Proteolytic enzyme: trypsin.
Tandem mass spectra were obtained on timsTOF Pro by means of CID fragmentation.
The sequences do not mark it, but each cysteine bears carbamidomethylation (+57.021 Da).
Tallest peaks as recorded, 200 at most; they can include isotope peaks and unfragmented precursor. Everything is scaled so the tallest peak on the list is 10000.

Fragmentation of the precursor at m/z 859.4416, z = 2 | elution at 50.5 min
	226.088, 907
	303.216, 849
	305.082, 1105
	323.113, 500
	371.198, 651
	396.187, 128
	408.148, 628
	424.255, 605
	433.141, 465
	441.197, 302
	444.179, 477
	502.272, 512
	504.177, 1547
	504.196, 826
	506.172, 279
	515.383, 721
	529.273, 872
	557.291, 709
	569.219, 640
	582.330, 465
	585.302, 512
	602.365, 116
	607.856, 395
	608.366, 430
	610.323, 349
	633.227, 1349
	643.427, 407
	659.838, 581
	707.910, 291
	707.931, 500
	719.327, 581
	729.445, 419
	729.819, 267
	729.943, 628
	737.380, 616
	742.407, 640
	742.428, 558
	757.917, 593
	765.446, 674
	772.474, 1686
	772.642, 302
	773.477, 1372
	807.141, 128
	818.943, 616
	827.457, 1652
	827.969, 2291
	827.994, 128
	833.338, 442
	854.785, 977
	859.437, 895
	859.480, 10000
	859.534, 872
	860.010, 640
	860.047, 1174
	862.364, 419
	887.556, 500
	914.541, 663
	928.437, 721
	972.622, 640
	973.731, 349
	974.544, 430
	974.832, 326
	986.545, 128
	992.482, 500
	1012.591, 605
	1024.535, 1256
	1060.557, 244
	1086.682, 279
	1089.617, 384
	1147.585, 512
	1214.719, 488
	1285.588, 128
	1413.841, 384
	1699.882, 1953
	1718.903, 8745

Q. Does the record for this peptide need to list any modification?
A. Modified: yes (acetylation on the N-terminus and oxidation on M1).

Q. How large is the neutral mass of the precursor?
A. Mass (neutral) 1716.869 Da, computed as (m/z − 1.00728) × 2.

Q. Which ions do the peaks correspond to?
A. 303.216 [y2 +KR], 643.427 [y5 +QVL], 772.474 [y6 +E], 1214.719 [y10], 607.856 [y10++], 305.082 [b2 +[Acetyl]-M[Oxidation]D], 433.141 [b3 +Q], 504.177 [b4 +A], 633.227 [b5 +E], 833.338 [b7 +LS], 569.219 [b5-CH4SO], 773.477 [y6 iso1]

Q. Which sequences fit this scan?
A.
1. [Acetyl]-M[Oxidation]DQAELSIEQVLKR (near certain, 99%)

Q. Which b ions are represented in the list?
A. b2, b3, b4, b5 and b7.

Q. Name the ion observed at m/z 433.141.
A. m/z 433.141 is b3: the first 3 residues (MDQ), charge 1+.

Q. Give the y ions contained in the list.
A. y2, y5, y6 and y10.